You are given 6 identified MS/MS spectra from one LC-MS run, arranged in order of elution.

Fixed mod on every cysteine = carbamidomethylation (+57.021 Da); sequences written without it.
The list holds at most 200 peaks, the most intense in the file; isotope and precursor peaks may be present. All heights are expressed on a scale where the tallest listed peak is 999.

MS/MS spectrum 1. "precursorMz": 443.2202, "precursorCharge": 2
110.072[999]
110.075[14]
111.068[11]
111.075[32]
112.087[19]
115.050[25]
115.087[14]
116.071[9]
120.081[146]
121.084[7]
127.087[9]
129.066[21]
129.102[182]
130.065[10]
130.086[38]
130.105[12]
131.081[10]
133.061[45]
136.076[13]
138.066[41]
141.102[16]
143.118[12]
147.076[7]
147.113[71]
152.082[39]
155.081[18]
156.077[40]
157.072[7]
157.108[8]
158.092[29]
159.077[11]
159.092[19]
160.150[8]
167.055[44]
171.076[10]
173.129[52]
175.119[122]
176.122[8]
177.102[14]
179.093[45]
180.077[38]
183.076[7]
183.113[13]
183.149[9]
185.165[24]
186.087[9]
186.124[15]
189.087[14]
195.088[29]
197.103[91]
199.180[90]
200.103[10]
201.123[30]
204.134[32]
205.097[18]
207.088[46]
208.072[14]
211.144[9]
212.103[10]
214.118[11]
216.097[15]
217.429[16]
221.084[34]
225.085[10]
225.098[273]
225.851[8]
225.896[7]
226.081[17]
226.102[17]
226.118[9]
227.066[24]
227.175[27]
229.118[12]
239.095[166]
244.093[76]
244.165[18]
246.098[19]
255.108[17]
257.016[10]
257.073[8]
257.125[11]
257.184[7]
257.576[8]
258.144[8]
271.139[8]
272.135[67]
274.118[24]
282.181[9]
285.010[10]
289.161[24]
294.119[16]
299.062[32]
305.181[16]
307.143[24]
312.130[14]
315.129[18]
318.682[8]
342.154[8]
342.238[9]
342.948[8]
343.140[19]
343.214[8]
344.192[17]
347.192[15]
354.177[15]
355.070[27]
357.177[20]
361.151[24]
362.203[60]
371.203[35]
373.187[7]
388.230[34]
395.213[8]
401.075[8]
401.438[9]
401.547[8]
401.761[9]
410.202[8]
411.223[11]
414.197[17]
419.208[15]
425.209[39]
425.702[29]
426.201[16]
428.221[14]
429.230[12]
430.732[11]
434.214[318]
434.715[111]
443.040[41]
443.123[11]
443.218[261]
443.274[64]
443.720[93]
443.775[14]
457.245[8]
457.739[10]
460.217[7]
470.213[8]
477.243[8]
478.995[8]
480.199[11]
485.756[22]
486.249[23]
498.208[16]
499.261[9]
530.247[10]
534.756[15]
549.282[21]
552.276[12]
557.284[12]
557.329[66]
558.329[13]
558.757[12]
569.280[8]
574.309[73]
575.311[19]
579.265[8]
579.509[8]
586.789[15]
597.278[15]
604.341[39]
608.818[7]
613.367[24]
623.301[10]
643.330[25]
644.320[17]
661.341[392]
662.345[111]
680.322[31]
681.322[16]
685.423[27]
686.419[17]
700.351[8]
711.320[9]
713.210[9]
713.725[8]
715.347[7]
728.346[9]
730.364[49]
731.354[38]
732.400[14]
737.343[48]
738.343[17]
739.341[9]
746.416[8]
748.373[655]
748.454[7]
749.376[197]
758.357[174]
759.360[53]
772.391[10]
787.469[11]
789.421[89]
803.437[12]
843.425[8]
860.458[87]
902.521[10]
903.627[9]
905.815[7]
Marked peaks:
175.119 → y1
289.161 → y2
388.230 → y3
574.309 → y4
661.341 → y5
748.373 → y6
225.098 → b2
312.130 → b3
498.208 → b4
597.278 → b5
711.320 → b6
157.108 → y1-18
158.092 → y1-17
272.135 → y2-17
371.203 → y3-17
557.284 → y4-17
643.330 → y5-18
644.320 → y5-17
730.364 → y6-18
207.088 → b2-18
294.119 → b3-18
480.199 → b4-18
579.265 → b5-18
197.103 → a2
470.213 → a4
569.280 → a5
434.214 → p-18^2
443.218 → p^2
186.124 → int(VN-28)
214.118 → int(VN)
274.118 → int(SW)
343.140 → int(SSW-18)
361.151 → int(SSW)
373.187 → int(SWV)
460.217 → int(SSWV)
110.072 → imm(H)
112.087 → imm(R-17)
159.092 → imm(W)
111.075 → imm(H) isotope
176.122 → y1 isotope
434.715 → p-18^2 isotope
443.720 → p^2 isotope
575.311 → y4 isotope
662.345 → y5 isotope
749.376 → y6 isotope
ID: HSSWVNR (99%)

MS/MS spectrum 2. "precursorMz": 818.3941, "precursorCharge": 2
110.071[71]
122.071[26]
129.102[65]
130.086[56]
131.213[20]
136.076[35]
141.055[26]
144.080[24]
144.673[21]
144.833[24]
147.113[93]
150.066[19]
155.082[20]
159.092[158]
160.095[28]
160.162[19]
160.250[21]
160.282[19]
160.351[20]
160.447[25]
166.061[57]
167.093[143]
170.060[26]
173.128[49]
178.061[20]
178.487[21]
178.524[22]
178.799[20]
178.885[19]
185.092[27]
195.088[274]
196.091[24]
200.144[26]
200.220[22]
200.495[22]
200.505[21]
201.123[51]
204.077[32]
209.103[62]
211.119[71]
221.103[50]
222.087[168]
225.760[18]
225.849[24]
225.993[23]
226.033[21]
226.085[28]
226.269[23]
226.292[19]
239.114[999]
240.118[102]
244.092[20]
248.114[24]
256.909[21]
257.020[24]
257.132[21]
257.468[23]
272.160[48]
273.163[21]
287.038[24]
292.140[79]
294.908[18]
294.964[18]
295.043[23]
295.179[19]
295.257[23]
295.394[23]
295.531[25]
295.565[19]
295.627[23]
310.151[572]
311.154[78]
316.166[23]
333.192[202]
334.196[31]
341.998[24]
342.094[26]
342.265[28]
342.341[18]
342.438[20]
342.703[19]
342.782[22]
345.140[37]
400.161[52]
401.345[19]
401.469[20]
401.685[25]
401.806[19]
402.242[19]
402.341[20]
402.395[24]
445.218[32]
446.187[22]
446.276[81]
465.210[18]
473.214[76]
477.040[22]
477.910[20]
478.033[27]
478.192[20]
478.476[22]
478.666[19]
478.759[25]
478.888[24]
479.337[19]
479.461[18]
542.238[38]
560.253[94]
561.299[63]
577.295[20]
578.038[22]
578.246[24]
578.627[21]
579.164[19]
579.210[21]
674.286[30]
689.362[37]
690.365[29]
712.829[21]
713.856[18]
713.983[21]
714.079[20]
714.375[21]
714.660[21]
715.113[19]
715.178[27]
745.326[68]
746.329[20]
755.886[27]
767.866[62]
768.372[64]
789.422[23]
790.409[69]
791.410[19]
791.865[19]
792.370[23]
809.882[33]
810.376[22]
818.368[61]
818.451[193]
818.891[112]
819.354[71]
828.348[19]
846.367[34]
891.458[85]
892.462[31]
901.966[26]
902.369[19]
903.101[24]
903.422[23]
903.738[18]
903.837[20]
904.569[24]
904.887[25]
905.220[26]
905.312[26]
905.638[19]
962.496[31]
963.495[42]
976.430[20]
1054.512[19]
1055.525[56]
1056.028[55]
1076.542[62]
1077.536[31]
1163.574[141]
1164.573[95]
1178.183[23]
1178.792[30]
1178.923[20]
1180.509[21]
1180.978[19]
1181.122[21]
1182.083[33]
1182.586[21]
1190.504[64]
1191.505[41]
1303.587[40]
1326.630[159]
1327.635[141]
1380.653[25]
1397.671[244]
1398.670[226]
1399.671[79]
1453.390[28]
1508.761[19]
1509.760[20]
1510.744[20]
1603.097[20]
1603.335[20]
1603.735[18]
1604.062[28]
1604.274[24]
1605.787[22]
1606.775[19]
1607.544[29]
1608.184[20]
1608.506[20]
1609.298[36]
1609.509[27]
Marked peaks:
147.113 → y1
333.192 → y2
446.276 → y3
561.299 → y4
689.362 → y5
790.409 → y6
891.458 → y7
962.496 → y8
1076.542 → y9
1163.574 → y10
1326.630 → y11
1397.671 → y12
767.866 → y13^2
239.114 → b2
310.151 → b3
473.214 → b4
674.286 → b6
745.326 → b7
846.367 → b8
1190.504 → b11
1303.587 → b12
129.102 → y1-18
130.086 → y1-17
316.166 → y2-17
1380.653 → y12-17
221.103 → b2-18
292.140 → b3-18
542.238 → b5-18
465.210 → b9-18^2
211.119 → a2
445.218 → a4
809.882 → p-17^2
209.103 → int(HA)
244.092 → int(QD)
345.140 → int(TQD)
446.187 → int(TTQD)
110.071 → imm(H)
136.076 → imm(Y)
159.092 → imm(W)
160.095 → imm(W) isotope
240.118 → b2 isotope
311.154 → b3 isotope
334.196 → y2 isotope
690.365 → y5 isotope
746.329 → b7 isotope
768.372 → y13^2 isotope
791.410 → y6 isotope
892.462 → y7 isotope
1164.573 → y10 isotope
1191.505 → b11 isotope
1327.635 → y11 isotope
1398.670 → y12 isotope
1399.671 → y12 2nd isotope
ID: THAYSNATTQDLWK (99%)

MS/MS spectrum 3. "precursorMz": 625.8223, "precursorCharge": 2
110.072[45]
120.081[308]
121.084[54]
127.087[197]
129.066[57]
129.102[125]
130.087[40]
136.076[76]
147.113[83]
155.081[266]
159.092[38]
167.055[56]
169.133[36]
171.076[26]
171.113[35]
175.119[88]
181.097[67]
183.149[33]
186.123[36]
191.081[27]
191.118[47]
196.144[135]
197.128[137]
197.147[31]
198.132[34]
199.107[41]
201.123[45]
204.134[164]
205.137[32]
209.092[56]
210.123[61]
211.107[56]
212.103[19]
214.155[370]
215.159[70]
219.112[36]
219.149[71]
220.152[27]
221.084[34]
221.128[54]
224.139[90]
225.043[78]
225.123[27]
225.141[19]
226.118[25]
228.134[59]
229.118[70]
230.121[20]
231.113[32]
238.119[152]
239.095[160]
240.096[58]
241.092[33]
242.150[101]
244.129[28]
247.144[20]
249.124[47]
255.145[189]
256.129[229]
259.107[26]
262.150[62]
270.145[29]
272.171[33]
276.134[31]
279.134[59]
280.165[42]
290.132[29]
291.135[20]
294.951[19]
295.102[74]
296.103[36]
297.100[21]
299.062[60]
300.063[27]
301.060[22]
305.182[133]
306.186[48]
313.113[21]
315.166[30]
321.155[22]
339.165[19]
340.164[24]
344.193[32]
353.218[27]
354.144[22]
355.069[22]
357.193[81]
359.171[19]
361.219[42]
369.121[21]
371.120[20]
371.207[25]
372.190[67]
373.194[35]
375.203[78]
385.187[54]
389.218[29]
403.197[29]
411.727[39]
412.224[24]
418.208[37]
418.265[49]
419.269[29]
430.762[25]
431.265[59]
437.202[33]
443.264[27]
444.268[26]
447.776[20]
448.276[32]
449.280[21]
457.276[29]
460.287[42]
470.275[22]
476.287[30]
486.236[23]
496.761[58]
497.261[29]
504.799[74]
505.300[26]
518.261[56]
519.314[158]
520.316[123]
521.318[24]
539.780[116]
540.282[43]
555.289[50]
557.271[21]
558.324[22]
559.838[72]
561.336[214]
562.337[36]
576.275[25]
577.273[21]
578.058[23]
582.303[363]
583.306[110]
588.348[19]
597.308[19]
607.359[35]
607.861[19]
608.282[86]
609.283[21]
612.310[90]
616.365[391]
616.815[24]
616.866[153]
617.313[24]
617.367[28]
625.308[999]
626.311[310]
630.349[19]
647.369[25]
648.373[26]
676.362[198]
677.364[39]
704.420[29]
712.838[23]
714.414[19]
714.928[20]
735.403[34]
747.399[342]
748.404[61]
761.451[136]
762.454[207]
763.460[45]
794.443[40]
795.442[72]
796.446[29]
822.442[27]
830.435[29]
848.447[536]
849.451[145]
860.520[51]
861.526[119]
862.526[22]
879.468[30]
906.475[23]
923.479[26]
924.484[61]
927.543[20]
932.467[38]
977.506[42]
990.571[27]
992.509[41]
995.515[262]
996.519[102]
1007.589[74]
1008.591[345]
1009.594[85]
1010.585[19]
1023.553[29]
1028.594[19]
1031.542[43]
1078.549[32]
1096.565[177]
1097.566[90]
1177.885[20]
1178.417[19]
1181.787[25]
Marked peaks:
175.119 → y1
262.150 → y2
361.219 → y3
460.287 → y4
561.336 → y5
676.362 → y6
747.399 → y7
848.447 → y8
995.515 → y9
1096.565 → y10
597.308 → y11^2
155.081 → b2
256.129 → b3
403.197 → b4
344.193 → y3-17
443.264 → y4-17
830.435 → y8-18
977.506 → y9-18
1078.549 → y10-18
539.780 → y10-18^2
238.119 → b3-18
385.187 → b4-18
486.236 → b5-18
557.271 → b6-18
127.087 → a2
228.134 → a3
375.203 → a4
616.815 → p-18^2
518.261 → int(PTFTA)
120.081 → imm(F)
121.084 → imm(F) isotope
540.282 → y10-18^2 isotope
562.337 → y5 isotope
617.313 → p-18^2 isotope
677.364 → y6 isotope
748.404 → y7 isotope
849.451 → y8 isotope
996.519 → y9 isotope
1097.566 → y10 isotope
ID: GPTFTADTVVSR (99%)

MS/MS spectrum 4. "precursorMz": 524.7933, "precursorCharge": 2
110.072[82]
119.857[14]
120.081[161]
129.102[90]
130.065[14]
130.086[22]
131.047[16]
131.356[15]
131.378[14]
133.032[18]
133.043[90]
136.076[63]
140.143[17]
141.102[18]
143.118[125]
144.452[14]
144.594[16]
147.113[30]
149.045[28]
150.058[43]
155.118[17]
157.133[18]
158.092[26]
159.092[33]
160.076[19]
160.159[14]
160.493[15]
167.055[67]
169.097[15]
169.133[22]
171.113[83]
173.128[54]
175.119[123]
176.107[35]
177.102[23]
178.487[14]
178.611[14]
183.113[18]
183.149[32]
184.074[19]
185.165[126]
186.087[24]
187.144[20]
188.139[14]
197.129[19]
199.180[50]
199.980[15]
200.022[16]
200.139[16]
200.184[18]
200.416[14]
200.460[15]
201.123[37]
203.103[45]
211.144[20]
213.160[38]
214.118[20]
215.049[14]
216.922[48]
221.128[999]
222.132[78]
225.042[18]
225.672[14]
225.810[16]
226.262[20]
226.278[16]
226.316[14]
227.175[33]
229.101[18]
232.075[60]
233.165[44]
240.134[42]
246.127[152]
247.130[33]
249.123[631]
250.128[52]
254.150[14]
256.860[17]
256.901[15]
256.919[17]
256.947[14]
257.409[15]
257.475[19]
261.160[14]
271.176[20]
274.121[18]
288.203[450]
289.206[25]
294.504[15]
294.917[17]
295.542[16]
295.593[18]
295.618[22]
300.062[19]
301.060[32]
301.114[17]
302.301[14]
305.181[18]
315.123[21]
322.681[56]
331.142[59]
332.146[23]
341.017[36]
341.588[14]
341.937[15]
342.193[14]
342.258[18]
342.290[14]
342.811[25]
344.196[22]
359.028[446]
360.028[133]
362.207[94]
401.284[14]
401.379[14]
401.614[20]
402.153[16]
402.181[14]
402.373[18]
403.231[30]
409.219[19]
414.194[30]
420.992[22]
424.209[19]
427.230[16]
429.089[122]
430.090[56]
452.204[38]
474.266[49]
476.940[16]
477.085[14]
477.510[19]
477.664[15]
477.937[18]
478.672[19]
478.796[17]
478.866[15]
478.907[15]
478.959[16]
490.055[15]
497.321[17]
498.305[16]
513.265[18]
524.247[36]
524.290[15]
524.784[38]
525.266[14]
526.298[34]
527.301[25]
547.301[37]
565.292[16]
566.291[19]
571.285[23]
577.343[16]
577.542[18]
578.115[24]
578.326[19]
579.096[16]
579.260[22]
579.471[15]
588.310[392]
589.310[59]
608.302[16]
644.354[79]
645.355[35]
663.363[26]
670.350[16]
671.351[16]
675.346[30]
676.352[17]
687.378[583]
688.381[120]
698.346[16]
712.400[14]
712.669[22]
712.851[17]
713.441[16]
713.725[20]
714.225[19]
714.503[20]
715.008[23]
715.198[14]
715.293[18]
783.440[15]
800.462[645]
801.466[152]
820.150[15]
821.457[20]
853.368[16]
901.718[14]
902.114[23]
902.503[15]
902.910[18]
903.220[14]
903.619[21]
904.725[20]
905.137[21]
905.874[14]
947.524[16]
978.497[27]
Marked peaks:
175.119 → y1
288.203 → y2
403.231 → y3
474.266 → y4
588.310 → y5
687.378 → y6
344.196 → y6^2
800.462 → y7
947.524 → y8
249.123 → b2
362.207 → b3
158.092 → y1-17
271.176 → y2-17
571.285 → y5-17
670.350 → y6-17
783.440 → y7-17
221.128 → a2
185.165 → int(IV-28)
186.087 → int(NA)
213.160 → int(IV)
214.118 → int(VN)
233.165 → int(FI-28)
261.160 → int(FI)
301.114 → int(NAD)
120.081 → imm(F)
222.132 → a2 isotope
250.128 → b2 isotope
289.206 → y2 isotope
589.310 → y5 isotope
688.381 → y6 isotope
801.466 → y7 isotope
ID: TFIVNADLR (99%)

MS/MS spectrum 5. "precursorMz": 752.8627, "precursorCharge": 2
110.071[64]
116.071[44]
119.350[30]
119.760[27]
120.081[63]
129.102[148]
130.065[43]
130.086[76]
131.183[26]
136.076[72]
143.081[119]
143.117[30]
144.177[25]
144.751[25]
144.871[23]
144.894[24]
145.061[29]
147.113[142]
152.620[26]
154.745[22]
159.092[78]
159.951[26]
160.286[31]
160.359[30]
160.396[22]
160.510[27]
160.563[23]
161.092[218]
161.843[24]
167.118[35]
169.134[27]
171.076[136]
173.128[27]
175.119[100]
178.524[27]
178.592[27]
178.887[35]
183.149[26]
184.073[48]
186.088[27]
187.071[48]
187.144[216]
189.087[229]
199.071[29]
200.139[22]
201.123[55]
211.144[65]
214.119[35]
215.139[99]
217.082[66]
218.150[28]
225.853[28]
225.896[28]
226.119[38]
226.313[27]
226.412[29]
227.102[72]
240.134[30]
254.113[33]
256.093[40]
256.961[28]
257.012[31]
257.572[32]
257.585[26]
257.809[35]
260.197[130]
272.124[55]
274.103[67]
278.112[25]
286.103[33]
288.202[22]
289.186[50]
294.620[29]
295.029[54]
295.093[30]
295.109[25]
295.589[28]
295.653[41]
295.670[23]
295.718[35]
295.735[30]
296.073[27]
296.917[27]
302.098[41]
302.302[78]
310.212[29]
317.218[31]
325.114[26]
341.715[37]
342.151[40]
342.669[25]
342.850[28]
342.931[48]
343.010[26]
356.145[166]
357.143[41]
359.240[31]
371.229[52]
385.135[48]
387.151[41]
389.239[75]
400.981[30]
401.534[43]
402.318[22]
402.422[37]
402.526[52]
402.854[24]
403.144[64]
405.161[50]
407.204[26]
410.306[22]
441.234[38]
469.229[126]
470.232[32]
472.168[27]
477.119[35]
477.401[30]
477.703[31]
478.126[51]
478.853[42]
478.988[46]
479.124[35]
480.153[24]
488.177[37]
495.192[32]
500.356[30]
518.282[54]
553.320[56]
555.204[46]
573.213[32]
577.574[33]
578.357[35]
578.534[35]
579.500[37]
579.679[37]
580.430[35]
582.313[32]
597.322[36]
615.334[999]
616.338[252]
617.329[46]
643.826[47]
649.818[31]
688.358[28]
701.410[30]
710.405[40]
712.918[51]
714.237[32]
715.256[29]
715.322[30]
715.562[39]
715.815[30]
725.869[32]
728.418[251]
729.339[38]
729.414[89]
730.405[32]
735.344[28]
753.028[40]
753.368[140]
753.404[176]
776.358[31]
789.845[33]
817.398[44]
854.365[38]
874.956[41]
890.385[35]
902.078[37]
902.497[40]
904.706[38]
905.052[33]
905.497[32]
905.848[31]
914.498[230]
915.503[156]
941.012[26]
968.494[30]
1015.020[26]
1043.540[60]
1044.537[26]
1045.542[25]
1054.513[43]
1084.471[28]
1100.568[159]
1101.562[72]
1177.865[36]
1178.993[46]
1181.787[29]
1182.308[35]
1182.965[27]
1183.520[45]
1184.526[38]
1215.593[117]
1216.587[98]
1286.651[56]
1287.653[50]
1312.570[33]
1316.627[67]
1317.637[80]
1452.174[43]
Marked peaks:
147.113 → y1
260.197 → y2
389.239 → y3
518.282 → y4
615.334 → y5
728.418 → y6
914.498 → y7
1043.540 → y8
1100.568 → y9
1215.593 → y10
1316.627 → y11
189.087 → b2
405.161 → b4
890.385 → b8
129.102 → y1-18
130.086 → y1-17
371.229 → y3-18
597.322 → y5-18
710.405 → y6-18
649.818 → y11-18^2
171.076 → b2-18
272.124 → b3-18
387.151 → b4-18
573.213 → b6-18
161.092 → a2
183.149 → int(LP-28)
187.071 → int(GE)
199.071 → int(TD-18)
211.144 → int(LP)
217.082 → int(TD)
227.102 → int(PE)
256.093 → int(TDG-18)
274.103 → int(TDG)
302.098 → int(DGE)
356.145 → int(PEE)
403.144 → int(TDGE)
469.229 → int(LPEE)
488.177 → int(DGEW)
159.092 → imm(W)
470.232 → int(LPEE) isotope
616.338 → y5 isotope
915.503 → y7 isotope
1044.537 → y8 isotope
1045.542 → y8 2nd isotope
1101.562 → y9 isotope
1216.587 → y10 isotope
1317.637 → y11 isotope
ID: TSTDGEWLPEEIK (99%)

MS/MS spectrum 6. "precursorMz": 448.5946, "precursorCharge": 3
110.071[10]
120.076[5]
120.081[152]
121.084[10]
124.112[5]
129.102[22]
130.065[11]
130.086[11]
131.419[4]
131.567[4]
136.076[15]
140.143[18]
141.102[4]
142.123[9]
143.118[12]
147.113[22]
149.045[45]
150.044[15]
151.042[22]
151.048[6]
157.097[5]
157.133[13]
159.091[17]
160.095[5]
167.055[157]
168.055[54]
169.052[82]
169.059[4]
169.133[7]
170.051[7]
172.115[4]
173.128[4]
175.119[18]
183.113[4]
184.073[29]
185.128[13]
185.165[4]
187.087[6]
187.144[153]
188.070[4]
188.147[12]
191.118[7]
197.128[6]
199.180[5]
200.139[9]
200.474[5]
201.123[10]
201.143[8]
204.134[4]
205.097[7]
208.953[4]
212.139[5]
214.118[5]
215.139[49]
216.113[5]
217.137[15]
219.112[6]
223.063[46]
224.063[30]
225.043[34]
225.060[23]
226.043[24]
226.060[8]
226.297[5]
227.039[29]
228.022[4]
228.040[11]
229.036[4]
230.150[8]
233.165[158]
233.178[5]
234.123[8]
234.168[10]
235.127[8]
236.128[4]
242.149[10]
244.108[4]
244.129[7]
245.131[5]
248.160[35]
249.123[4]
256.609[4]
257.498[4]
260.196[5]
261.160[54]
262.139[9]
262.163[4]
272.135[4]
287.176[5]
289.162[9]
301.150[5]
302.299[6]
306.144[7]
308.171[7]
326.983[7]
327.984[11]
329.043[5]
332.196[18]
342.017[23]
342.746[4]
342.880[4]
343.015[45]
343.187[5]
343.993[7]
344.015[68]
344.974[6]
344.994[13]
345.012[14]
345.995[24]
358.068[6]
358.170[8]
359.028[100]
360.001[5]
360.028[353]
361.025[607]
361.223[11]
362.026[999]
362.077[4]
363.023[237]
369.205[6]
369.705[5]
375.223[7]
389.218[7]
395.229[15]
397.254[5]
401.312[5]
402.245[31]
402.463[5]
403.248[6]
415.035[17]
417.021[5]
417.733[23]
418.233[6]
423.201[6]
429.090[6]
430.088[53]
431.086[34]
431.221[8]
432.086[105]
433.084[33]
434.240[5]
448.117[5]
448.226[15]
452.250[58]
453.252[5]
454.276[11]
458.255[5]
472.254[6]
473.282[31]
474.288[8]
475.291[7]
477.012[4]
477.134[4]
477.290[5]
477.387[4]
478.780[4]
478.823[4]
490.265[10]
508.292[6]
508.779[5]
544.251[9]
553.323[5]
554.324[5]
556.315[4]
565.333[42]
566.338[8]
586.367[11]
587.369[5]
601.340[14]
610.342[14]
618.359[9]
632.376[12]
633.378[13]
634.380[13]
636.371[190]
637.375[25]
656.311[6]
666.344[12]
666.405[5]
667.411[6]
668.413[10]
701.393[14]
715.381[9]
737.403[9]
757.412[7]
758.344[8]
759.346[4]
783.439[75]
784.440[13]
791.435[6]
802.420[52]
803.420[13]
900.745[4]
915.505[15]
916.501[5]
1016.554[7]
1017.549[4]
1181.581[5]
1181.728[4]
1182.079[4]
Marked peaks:
147.113 → y1
260.196 → y2
397.254 → y3
454.276 → y4
601.340 → y5
802.420 → y7
915.505 → y8
458.255 → y8^2
1016.554 → y9
508.779 → y9^2
215.139 → b2
129.102 → y1-18
130.086 → y1-17
556.315 → y10-18^2
197.128 → b2-18
187.144 → a2
110.071 → imm(H)
120.081 → imm(F)
121.084 → imm(F) isotope
188.147 → a2 isotope
803.420 → y7 isotope
916.501 → y8 isotope
1017.549 → y9 isotope
ID: TLLTISNFGHLK (90%)
Further peaks fit a co-eluting peptide: LFAIGFTK [z=2] - y2 248.160, b2 261.160, b3 332.196, y3 395.229, y4 452.250, y5 565.333, y6 636.371, y7 783.439

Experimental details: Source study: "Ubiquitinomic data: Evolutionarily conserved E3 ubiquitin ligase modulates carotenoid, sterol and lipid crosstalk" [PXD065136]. Biological source: Phaffia rhodozyma. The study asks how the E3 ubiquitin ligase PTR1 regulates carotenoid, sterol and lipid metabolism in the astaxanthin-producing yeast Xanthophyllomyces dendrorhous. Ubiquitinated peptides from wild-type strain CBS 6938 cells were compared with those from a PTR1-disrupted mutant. The peptides come from proteins digested with trypsin. Spectra were recorded on Q Exactive HF-X using HCD fragmentation.